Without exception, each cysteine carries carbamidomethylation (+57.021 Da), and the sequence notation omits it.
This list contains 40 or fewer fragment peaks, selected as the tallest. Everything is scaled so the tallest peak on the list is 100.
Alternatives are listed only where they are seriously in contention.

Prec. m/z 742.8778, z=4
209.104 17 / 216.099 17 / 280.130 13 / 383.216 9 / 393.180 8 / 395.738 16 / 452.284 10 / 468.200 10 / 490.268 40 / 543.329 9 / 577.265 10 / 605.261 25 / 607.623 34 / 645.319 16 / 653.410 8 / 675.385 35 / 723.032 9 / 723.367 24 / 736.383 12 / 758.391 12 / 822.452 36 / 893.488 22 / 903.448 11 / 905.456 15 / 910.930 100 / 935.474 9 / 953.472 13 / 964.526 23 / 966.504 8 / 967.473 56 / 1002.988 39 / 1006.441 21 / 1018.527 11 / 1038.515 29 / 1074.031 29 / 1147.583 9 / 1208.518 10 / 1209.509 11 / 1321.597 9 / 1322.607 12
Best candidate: VCHAHPTLSEAFREANLAAAFGKPINF 90%
Mods: only the fixed ones
Elemental formula: C134H202N38O37S
Theoretical neutral mass: 2967.4814 Da
Precursor mass error: +0.2 ppm
Share of listed intensity explained: 67%
Cleavages seen: 10 of 26
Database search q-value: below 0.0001
Source protein: Dihydrolipoyl dehydrogenase, mitochondrial (Dld, O08749)
Protein's organism: Mus musculus
Precursor neutral mass: 2967.482 Da
Residues whose order the peaks leave open: V1-A4, P6-N16, G22-K23, P24-I25, N26-F27
Marked peaks:
209.104 17 (internal HA) / 216.099 17 (n/a) / 280.130 13 (y2) / 383.216 9 (n/a) / 393.180 8 (b7-H2O++) / 395.738 16 (n/a) / 452.284 10 (n/a) / 468.200 10 (b4) / 490.268 40 (y4) / 543.329 9 (n/a) / 577.265 10 (a5) / 605.261 25 (b5) / 607.623 34 (b16+++) / 645.319 16 (b17+++) / 653.410 8 (n/a) / 675.385 35 (y6) / 723.032 9 (n/a) / 723.367 24 (n/a) / 736.383 12 (n/a) / 758.391 12 (n/a) / 822.452 36 (y7) / 893.488 22 (y8) / 903.448 11 (n/a) / 905.456 15 (n/a) / 910.930 100 (b16++) / 935.474 9 (n/a) / 953.472 13 (n/a) / 964.526 23 (y9) / 966.504 8 (n/a) / 967.473 56 (b17++) / 1002.988 39 (b18++) / 1006.441 21 (n/a) / 1018.527 11 (n/a) / 1038.515 29 (b19++) / 1074.031 29 (b20++) / 1147.583 9 (n/a) / 1208.518 10 (n/a) / 1209.509 11 (n/a) / 1321.597 9 (n/a) / 1322.607 12 (n/a)

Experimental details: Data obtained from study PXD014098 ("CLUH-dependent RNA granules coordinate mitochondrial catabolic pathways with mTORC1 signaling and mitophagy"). Sample from Mus musculus. The study asks how the mRNA-binding protein CLUH organises mitochondrial metabolism in liver cells in response to nutrients. Label-free proteomics compared primary hepatocytes from liver-specific Cluh knockout mice and wild-type littermates, under basal glucose-rich medium and after 2 h of HBSS starvation. The sample: material: primary hepatocytes; genotype: liver-specific Cluh knockout. The digestion used trypsin. Instrument used: Q Exactive. Fragmentation used: HCD.